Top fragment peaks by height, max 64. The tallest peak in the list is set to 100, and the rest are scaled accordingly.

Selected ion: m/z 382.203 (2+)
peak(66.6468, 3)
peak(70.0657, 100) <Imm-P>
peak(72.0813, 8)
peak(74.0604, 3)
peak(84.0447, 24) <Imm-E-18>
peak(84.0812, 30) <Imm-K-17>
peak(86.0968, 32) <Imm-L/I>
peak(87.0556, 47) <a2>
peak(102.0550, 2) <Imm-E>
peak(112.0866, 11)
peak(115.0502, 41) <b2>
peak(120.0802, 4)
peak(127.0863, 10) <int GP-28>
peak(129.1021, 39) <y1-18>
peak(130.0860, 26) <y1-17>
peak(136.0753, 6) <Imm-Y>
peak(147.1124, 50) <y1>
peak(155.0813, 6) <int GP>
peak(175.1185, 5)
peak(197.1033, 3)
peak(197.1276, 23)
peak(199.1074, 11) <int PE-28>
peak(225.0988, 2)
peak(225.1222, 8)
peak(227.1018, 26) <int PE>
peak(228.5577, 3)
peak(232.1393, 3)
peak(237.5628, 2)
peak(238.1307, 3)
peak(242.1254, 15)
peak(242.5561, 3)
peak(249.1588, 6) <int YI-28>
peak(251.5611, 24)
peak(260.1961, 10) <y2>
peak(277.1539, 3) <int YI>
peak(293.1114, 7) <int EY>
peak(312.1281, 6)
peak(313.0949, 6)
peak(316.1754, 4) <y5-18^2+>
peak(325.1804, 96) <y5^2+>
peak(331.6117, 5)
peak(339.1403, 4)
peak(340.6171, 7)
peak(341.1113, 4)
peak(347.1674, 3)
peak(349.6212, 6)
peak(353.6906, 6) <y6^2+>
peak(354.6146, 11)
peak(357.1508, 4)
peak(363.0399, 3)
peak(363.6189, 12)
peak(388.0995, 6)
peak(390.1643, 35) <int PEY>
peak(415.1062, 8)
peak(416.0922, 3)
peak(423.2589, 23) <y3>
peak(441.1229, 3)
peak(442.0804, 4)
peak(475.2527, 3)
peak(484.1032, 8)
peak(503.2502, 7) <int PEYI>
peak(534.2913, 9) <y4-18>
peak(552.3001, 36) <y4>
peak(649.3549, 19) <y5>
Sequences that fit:
1. GGPEYIK, very strong, 99%
Molecular formula: C35H54N8O11
Monoisotopic mass: 762.3912 Da
Cleavages seen: 6 of 6
Source protein: ATP-dependent 6-phosphofructokinase subunit beta (PFK2, P16862)
Residues: 242-248
Organism: Saccharomyces cerevisiae

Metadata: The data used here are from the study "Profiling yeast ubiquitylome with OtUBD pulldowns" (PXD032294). Source organism: Saccharomyces cerevisiae. Conditions of this sample: material: whole cell lysate, affinity pulldown eluate; medium: YPD; time: mid-exponential phase. Proteolytic enzyme: trypsin. Mass spectrometer used: Q Exactive.